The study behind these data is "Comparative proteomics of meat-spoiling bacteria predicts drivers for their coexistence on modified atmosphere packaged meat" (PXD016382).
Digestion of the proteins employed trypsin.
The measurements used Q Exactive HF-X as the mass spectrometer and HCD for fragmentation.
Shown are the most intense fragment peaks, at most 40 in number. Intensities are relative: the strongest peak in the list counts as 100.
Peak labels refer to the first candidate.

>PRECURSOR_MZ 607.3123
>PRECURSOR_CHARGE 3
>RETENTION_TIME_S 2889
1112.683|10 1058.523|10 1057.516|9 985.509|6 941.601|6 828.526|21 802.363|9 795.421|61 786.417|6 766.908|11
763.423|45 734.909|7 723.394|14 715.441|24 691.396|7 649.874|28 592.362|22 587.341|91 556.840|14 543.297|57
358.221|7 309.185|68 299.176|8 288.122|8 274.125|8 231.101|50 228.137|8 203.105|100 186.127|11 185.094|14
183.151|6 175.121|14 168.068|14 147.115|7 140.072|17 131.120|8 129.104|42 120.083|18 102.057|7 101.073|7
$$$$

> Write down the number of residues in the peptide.
A total of 17 residues.

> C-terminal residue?
Arginine, i.e. R.

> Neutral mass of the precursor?
The m/z less the proton mass (1.00728), all multiplied by 3, is 1818.915 Da.

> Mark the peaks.
y1+ +R 175.121, y5+ 587.341, y6+ +K 715.441, y6++ 358.221, y7+ +L 828.526, y8+ +L 941.601, y10+ +GN 1112.683, y10++ 556.840, y11++ +A 592.362, y12++ +D 649.874, y13++ +M[+15.9949] 723.394, y14++ +S 766.908, y15++ +G 795.421, b2+ +TE 231.101, b3+ +G 288.122, y13-CH4SO++ 691.396, y14-CH4SO++ 734.909, y15-CH4SO++ 763.423, y15-H2O++ 786.417, a2+ 203.105, internal NL 228.137, Imm-E 102.057

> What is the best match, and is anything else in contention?
TEGSM[+15.9949]DAGNLLKPMLAR
Confidence: high
Alternative assignments: -

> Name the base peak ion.
The ion a2+ gives the peak at m/z 203.105; it corresponds to the first 2 residues (TE), charge 1+, minus CO.

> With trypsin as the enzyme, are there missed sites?
Count: 0.

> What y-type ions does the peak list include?
y1, y5, y6, y7, y8, y10, y11, y12, y13, y14 and y15.

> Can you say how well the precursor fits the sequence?
The calculated m/z is 607.3062, so the error is +10.0 ppm.